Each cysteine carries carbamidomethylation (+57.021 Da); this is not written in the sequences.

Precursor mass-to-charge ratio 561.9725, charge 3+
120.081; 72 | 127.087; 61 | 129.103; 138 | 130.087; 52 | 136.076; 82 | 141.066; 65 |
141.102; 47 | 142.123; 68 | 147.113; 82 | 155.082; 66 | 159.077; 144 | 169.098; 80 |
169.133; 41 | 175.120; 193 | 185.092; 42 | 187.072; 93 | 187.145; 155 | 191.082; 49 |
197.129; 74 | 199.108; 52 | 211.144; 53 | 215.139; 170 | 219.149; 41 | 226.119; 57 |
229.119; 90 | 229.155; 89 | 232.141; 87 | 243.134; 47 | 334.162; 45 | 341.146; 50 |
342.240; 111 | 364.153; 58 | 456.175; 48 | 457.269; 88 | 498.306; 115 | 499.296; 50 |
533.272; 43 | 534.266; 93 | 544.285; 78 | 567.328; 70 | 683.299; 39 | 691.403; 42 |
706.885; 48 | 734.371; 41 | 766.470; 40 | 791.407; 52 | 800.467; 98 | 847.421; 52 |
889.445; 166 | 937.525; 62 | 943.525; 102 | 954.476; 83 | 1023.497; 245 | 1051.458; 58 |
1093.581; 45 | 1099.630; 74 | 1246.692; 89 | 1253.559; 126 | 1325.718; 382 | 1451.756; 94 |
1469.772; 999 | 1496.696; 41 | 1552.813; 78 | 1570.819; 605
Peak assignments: 141.07 int(TG-H2O), 159.08 int(TG), 175.12 y(1), 185.09 int(SP), 187.07 int(EG), 187.15 a(2), 197.13 b(2)-H2O, 215.14 b(2), 232.14 y(2), 533.27 y(5), 567.33 b(11)-H2O²⁺, 706.89 y(13)²⁺, 937.53 b(9), 943.53 y(9), 1099.63 y(10), 1325.72 y(12), 1451.76 y(14)-H2O, 1469.77 y(14), 1552.81 y(15)-H2O, 1570.82 y(15)
Top candidate: LTGSPERPVLTTAEGR
Probability: 99%
Chemical formula: C71H122N22O25
Monoisotopic mass: 1682.8951 Da
Precursor error: +0.3 ppm
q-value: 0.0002
Source protein: 8-demethylnovobiocic acid synthase (novL4, A0ABY3Z7V1)
Taxon: Streptomyces rimosus
Order not fixed by the main ion series: P5-E6, P8-V9, L10-T11, T12-E14

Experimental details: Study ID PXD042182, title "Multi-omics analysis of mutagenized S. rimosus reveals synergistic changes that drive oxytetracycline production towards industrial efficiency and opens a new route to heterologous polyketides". Sample organism: Streptomyces rimosus subsp. rimosus. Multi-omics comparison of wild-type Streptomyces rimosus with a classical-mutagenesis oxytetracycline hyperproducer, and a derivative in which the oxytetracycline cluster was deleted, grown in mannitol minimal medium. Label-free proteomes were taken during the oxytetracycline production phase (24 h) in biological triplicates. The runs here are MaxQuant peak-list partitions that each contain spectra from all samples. Sample conditions: material: cells. enzyme=trypsin. Instrument: Q Exactive HF. Multiply charged fragments may be listed at their singly charged m/z, since the data were charge-deconvoluted.